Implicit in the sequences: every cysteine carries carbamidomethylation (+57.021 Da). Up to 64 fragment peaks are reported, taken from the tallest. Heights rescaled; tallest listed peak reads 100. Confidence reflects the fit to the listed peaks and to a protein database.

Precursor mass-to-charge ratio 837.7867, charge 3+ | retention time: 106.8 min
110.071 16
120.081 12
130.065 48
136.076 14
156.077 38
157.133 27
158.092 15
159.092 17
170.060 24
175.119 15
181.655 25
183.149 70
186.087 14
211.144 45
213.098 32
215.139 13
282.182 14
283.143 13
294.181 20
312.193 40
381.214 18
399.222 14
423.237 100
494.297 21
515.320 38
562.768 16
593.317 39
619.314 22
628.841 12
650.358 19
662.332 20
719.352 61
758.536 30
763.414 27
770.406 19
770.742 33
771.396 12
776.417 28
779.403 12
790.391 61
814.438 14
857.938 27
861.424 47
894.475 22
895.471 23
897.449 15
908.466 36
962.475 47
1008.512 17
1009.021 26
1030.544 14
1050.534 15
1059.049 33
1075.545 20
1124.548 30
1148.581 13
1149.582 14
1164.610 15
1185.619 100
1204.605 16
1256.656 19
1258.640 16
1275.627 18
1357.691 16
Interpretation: ALPLTSLTSAAQTAPGHMLGGLPLGH (99%)
Calculated monoisotopic mass: 2510.3315 Da
Mass error: +2.7 ppm
Matched intensity: 42%
Cleavages seen: 14 of 25
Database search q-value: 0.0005
Specificity: one end was not made by the enzyme
Assignments: 156.077 (y1 +H), 213.098 (y2 +G), 423.237 (y4 +PL), 650.358 (y7 +GGL), 894.475 (y9 +ML), 1185.619 (y12 +PGH), 593.317 (y12 2+), 1256.656 (y13 +A), 628.841 (y13 2+), 1357.691 (y14 +T), 814.438 (y17 2+ +AAQ), 857.938 (y18 2+ +S), 908.466 (y19 2+ +T), 1008.512 (y21 2+ +SL), 1059.049 (y22 2+ +T), 282.182 (b3 +ALP), 1050.534 (y22-NH3 2+), 157.133 (a2), 294.181 (internal PLT-H2O), 312.193 (internal PLT), 399.222 (internal PLTS), 110.071 (imm H), 895.471 (y9 isotope), 1009.021 (y21 2+ isotope)

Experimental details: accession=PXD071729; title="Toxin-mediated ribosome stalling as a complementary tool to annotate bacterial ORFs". Organism of origin: Mycobacterium tuberculosis H37Rv. Protease: trypsin. Acquisition was done on Orbitrap Eclipse.